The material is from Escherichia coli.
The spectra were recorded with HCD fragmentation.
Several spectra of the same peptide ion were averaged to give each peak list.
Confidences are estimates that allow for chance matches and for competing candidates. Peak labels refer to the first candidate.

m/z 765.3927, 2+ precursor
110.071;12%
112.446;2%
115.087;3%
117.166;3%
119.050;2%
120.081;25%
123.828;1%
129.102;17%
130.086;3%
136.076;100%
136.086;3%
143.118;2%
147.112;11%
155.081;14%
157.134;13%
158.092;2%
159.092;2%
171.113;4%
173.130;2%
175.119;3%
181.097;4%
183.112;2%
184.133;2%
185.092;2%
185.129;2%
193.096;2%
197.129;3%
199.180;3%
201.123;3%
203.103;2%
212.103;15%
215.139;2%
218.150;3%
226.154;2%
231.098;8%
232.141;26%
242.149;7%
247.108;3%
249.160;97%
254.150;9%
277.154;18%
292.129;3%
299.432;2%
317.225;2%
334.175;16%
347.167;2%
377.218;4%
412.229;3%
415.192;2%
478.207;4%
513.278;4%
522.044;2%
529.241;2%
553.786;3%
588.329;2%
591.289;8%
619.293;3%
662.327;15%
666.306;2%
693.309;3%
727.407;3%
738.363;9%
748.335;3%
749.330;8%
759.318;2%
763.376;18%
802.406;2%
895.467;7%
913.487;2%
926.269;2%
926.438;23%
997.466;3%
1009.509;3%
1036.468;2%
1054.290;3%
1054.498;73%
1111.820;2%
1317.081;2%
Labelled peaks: y1 +R 175.119, y2 +G 232.141, y3 +D 347.167, y4 +M 478.207, y5 +L 591.289, y6 +A 662.327, y7 +T 763.376, y8 +Y 926.438, y9 +A 997.466, y10 +G 1054.498, y1-NH3 158.092, b2-NH3 183.112, internal IG-CO 143.118, internal AL-CO 157.134, internal IG 171.113, internal AL 185.129, internal IGA 242.149, internal YI-CO 249.160, internal YI 277.154, internal GAY 292.129, internal YIG 334.175, imm. Y 136.076
Possible identities:
1. AKYIGAYTALMDGR (prob. 98%)
Elemental formula: C68H108N18O20S | Monoisotopic mass: 1528.7708 Da | Share of listed intensity explained: 64% | Bonds covered: 10 of 13 | From protein: Acetate kinase (ackA, P0A6A3) | Residues: 311-324 | Protein's organism: Escherichia coli | Residues whose order the peaks leave open: A1-I4